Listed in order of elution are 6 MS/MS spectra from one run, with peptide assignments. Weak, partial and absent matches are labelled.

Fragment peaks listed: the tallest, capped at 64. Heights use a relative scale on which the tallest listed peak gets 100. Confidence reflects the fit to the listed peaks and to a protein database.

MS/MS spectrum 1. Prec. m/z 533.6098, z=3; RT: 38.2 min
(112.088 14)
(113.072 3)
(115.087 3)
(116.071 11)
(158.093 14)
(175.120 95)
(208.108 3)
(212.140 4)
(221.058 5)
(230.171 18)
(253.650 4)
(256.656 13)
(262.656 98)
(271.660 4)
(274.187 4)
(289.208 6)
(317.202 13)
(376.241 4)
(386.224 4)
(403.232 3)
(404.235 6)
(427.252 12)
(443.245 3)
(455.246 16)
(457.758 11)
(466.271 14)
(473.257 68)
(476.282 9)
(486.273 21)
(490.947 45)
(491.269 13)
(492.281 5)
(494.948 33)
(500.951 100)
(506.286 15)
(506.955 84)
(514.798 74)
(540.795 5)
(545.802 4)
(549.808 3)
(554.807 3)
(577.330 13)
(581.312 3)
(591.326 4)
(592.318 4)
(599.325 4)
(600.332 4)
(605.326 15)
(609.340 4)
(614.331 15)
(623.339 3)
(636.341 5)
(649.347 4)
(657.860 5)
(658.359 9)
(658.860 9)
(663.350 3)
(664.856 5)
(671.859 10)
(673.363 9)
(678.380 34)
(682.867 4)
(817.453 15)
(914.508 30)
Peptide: [TMT6plex]-SSS[Phospho]PPRTTTTVR - almost certain, 98%
Modified residues: a TMT 6/10/11-plex tag on the N-terminus and phosphorylation on S3 | Precursor mass error: +3.0 ppm | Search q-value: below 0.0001 | Protein match: Disks large-associated protein 1 (Dlgap1, Q9D415) | Residues the ladder does not order: P5-R6
Fragment ions:
| m/z | ion |
|---|---|
| 175.120 | y1 |
| 274.187 | y2 |
| 476.282 | y4 |
| 577.330 | y5 |
| 678.380 | y6 |
| 466.271 | y8^2+ |
| 514.798 | y9^2+ |
| 317.202 | b1 |
| 404.235 | b2 |
| 158.093 | y1-NH3 |
| 817.453 | y7-NH3 |
| 914.508 | y8-NH3 |
| 457.758 | y8-NH3^2+ |
| 506.286 | y9-NH3^2+ |
| 386.224 | b2-H2O |
| 473.257 | b3-H3PO4 |
| 614.331 | b10-H3PO4^2+ |
| 289.208 | a1 |
| 376.241 | a2 |
| 500.951 | precursor-H3PO4^3+ |
| 112.088 | Imm-R-NH3 |
| 230.171 | intact tag |

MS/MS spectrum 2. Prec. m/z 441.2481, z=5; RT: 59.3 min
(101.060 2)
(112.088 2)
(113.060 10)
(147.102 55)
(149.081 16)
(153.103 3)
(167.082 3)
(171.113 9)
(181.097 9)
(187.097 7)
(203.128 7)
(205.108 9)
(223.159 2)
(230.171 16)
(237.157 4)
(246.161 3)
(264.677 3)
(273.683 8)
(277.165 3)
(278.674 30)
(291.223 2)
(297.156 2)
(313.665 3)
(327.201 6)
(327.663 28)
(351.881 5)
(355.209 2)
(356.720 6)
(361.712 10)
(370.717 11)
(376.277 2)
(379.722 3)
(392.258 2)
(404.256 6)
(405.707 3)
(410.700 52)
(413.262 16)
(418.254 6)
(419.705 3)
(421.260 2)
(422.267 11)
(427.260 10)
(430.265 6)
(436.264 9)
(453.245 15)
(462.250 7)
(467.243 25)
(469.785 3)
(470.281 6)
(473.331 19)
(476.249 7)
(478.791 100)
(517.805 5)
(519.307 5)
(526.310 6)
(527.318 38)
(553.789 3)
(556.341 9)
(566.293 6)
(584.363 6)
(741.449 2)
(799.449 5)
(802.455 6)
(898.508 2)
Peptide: [TMT6plex]-SRT[Phospho]PSLPTPPTREPK[TMT6plex] - highly likely, 95%; or [TMT6plex]-S[Phospho]RTPSLPTPPTREPK[TMT6plex] - less likely, 5%
These differ only in where the modification sits.
Modified residues: a TMT 6/10/11-plex tag on the N-terminus, phosphorylation on T3 and a TMT 6/10/11-plex tag on K15 | Precursor mass error: +3.0 ppm | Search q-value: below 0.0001 | Protein match: Microtubule-associated protein tau (Mapt, P10637) | Residues the ladder does not order: S1-R2, P4-S5, P7-T8, T11-E13
Fragment ions (first sequence):
| m/z | ion |
|---|---|
| 376.277 | y1 |
| 473.331 | y2 |
| 430.265 | y5^2+ |
| 478.791 | y6^2+ |
| 527.318 | y7^2+ |
| 351.881 | y7^3+ |
| 237.157 | b2^2+ |
| 327.663 | b3^2+ |
| 419.705 | b5^2+ |
| 476.249 | b6^2+ |
| 584.363 | y3-H2O |
| 741.449 | y4-NH3 |
| 421.260 | y5-H2O^2+ |
| 469.785 | y6-H2O^2+ |
| 470.281 | y6-NH3^2+ |
| 556.341 | b3-H3PO4 |
| 278.674 | b3-H3PO4^2+ |
| 327.201 | b4-H3PO4^2+ |
| 370.717 | b5-H3PO4^2+ |
| 410.700 | b5-H2O^2+ |
| 427.260 | b6-H3PO4^2+ |
| 467.243 | b6-H2O^2+ |
| 526.310 | b8-H3PO4^2+ |
| 566.293 | b8-H2O^2+ |
| 355.209 | internal-PTR |
| 112.088 | Imm-R-NH3 |
| 230.171 | intact tag |

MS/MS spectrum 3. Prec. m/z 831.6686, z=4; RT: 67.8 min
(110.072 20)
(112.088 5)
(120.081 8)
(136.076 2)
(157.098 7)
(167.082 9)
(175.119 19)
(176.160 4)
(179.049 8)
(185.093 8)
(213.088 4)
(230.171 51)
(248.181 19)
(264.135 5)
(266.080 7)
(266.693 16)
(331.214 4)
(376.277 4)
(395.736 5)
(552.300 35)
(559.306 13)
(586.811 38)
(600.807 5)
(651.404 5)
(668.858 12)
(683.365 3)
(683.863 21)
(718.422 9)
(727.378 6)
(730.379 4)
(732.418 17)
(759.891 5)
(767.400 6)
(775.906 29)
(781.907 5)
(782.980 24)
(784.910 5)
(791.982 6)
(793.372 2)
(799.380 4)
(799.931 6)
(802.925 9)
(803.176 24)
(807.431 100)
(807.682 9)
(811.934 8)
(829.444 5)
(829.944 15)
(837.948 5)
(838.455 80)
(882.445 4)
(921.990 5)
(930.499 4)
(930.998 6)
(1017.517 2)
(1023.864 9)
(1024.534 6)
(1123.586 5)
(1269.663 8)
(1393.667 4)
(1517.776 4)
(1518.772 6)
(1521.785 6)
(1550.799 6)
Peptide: [TMT6plex]-RNEAFVC[Carbamidomethyl]K[TMT6plex]PDPSPPS[Phospho]PSEEEK[TMT6plex]R - highly likely, 90%
Modified residues: a TMT 6/10/11-plex tag on the N-terminus, carbamidomethylation on C7, a TMT 6/10/11-plex tag on K8, phosphorylation on S15 and a TMT 6/10/11-plex tag on K21 | Precursor mass error: -5.2 ppm | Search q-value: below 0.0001 | Protein match: Protein scribble homolog (Scrib, Q80U72) | Residues the ladder does not order: R1-K8, P9-D10, P11-S12, P13-S15, P16-E18
Fragment ions:
| m/z | ion |
|---|---|
| 175.119 | y1 |
| 266.693 | y2^2+ |
| 331.214 | y3^2+ |
| 395.736 | y4^2+ |
| 552.300 | y7^2+ |
| 732.418 | b8^2+ |
| 838.455 | b10^2+ |
| 559.306 | b10^3+ |
| 930.499 | b12^2+ |
| 586.811 | y8-H3PO4^2+ |
| 1269.663 | y9-H3PO4 |
| 683.863 | y10-H3PO4^2+ |
| 727.378 | y11-H3PO4^2+ |
| 1550.799 | y12-H3PO4 |
| 775.906 | y12-H3PO4^2+ |
| 683.365 | b4-NH3 |
| 829.944 | b10-NH3^2+ |
| 921.990 | b12-NH3^2+ |
| 157.098 | internal-PS-CO |
| 167.082 | internal-PS-H2O |
| 185.093 | internal-PS |
| 213.088 | internal-PD |
| 730.379 | internal-C[Carbamidomethyl]K[TMT6plex]PD |
| 112.088 | Imm-R-NH3 |
| 120.081 | Imm-F |
| 230.171 | intact tag |
| 930.998 | b12^2+ M+1 |

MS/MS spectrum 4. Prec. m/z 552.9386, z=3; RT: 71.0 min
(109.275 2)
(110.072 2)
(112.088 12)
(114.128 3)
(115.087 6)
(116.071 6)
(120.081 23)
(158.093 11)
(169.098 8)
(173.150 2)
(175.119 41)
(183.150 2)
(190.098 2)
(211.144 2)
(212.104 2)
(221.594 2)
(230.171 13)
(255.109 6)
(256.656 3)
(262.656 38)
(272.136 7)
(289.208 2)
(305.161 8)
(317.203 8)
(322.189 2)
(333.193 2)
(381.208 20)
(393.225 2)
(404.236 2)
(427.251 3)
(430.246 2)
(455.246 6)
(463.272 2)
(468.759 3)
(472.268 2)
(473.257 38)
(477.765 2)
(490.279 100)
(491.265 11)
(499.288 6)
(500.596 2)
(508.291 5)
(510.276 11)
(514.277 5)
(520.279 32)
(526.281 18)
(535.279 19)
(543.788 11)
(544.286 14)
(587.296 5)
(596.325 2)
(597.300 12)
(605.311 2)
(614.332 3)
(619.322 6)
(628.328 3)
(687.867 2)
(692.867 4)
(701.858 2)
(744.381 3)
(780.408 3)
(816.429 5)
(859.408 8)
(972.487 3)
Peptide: [TMT6plex]-SSS[Phospho]PLDRDPAFR - almost certain, 99%
Modified residues: a TMT 6/10/11-plex tag on the N-terminus and phosphorylation on S3 | Precursor mass error: +4.1 ppm | Protein match: Syntaxin-binding protein 4 (Stxbp4, Q9WV89) | Residues the ladder does not order: P4-D6
Fragment ions:
| m/z | ion |
|---|---|
| 175.119 | y1 |
| 322.189 | y2 |
| 393.225 | y3 |
| 490.279 | y4 |
| 605.311 | y5 |
| 381.208 | y6^2+ |
| 543.788 | y9^2+ |
| 317.203 | b1 |
| 404.236 | b2 |
| 158.093 | y1-NH3 |
| 305.161 | y2-NH3 |
| 472.268 | y4-H2O |
| 587.296 | y5-H2O |
| 744.381 | y6-NH3 |
| 859.408 | y7-NH3 |
| 972.487 | y8-NH3 |
| 473.257 | b3-H3PO4 |
| 477.765 | b7-H3PO4^2+ |
| 535.279 | b8-H3PO4^2+ |
| 619.322 | b10-H3PO4^2+ |
| 289.208 | a1 |
| 520.279 | precursor-H3PO4^3+ |
| 169.098 | internal-PA |
| 183.150 | internal-PL-CO |
| 211.144 | internal-PL |
| 272.136 | internal-DR |
| 597.300 | internal-PLDRD |
| 112.088 | Imm-R-NH3 |
| 120.081 | Imm-F |
| 230.171 | intact tag |
| 544.286 | y9^2+ M+1 |

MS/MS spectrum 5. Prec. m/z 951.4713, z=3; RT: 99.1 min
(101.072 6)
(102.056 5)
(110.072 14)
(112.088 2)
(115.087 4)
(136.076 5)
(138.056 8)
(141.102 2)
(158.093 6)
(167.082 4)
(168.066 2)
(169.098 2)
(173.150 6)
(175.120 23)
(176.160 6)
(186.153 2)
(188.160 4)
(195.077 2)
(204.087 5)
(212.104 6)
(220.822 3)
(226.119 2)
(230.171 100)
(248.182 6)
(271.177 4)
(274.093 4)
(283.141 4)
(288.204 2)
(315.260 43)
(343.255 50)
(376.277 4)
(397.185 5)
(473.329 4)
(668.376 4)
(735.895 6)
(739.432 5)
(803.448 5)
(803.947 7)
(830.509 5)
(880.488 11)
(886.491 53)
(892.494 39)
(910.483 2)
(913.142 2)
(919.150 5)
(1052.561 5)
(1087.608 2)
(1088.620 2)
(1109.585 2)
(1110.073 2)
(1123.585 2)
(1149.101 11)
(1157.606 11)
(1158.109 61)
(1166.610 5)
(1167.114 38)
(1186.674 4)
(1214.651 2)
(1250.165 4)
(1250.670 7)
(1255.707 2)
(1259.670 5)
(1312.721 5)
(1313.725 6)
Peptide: [TMT6plex]-IPNANVS[Phospho]GSHRGS[Phospho]VQELSTIQIR - about even, 50%; or [TMT6plex]-IPNANVSGS[Phospho]HRGS[Phospho]VQELSTIQIR - about even, 40%
These differ only in where the modification sits.
Protein match: A-type voltage-gated potassium channel KCND2 (Kcnd2, Q9Z0V2)
Fragment ions (first sequence):
| m/z | ion |
|---|---|
| 175.120 | y1 |
| 288.204 | y2 |
| 830.509 | y7 |
| 1087.608 | y9 |
| 1186.674 | y10 |
| 343.255 | b1 |
| 739.432 | b5 |
| 158.093 | y1-NH3 |
| 271.177 | y2-NH3 |
| 1255.707 | y11-H3PO4 |
| 1312.721 | y12-H3PO4 |
| 803.448 | y14-H3PO4^2+ |
| 315.260 | a1 |
| 283.141 | internal-PNA |
| 397.185 | internal-PNAN |
| 101.072 | Imm-Q |
| 102.056 | Imm-E |
| 110.072 | Imm-H |
| 112.088 | Imm-R-NH3 |
| 230.171 | intact tag |
| 803.947 | y14-H3PO4^2+ M+1 |
| 1088.620 | y9 M+1 |
| 1313.725 | y12-H3PO4 M+1 |

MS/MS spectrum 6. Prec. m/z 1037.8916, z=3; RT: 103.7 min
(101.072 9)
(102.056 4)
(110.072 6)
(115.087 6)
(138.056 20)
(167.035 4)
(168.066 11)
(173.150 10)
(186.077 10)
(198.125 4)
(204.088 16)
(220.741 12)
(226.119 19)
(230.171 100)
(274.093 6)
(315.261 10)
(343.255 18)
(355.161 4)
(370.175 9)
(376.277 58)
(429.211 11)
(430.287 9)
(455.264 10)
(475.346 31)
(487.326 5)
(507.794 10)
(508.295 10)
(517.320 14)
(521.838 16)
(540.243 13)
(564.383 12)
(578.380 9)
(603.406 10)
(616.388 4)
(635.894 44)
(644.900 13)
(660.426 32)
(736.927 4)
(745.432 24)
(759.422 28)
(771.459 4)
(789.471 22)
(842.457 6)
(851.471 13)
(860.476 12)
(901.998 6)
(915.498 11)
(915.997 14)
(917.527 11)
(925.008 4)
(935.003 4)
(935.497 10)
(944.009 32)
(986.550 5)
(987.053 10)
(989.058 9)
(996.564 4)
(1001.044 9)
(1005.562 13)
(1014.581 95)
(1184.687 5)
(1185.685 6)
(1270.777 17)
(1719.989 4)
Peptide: [TMT6plex]-ISSVK[TMT6plex]S[Phospho]LDSC[Carbamidomethyl]PSQGLPQEGQVK[TMT6plex] - almost certain, 99%
Modified residues: a TMT 6/10/11-plex tag on the N-terminus, a TMT 6/10/11-plex tag on K5, phosphorylation on S6, carbamidomethylation on C10 and a TMT 6/10/11-plex tag on K22 | Precursor mass error: +7.6 ppm | Residues the ladder does not order: S6-Q13, G14-L15
Fragment ions:
| m/z | ion |
|---|---|
| 376.277 | y1 |
| 475.346 | y2 |
| 603.406 | y3 |
| 660.426 | y4 |
| 789.471 | y5 |
| 917.527 | y6 |
| 1014.581 | y7 |
| 507.794 | y7^2+ |
| 1184.687 | y9 |
| 343.255 | b1 |
| 430.287 | b2 |
| 517.320 | b3 |
| 616.388 | b4 |
| 487.326 | b5^2+ |
| 771.459 | y5-H2O |
| 996.564 | y7-H2O |
| 521.838 | b6-H3PO4^2+ |
| 578.380 | b7-H3PO4^2+ |
| 1270.777 | b8-H3PO4 |
| 635.894 | b8-H3PO4^2+ |
| 759.422 | b10-H3PO4^2+ |
| 851.471 | b12-H3PO4^2+ |
| 915.498 | b13-H3PO4^2+ |
| 944.009 | b14-H3PO4^2+ |
| 315.261 | a1 |
| 198.125 | internal-PQ-CO |
| 226.119 | internal-PQ |
| 355.161 | internal-PQE |
| 370.175 | internal-PSQG |
| 540.243 | internal-PQEGQ |
| 101.072 | Imm-Q |
| 102.056 | Imm-E |
| 230.171 | intact tag |
| 508.295 | y7^2+ M+1 |
| 915.997 | b13-H3PO4^2+ M+1 |
| 1185.685 | y9 M+1 |

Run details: The sample is from Mus musculus. Phosphoproteomics of mouse models of neurodegeneration (CK-p25, 5XFAD, Tau P301S) in hippocampus and cortex, compared with wild-type or control mice. TMT-multiplexed peptides were enriched for phosphotyrosine, MAPK/CDK substrate motifs or global phosphopeptides. Proteins were proteolysed with trypsin. Note that fragmentation was by HCD.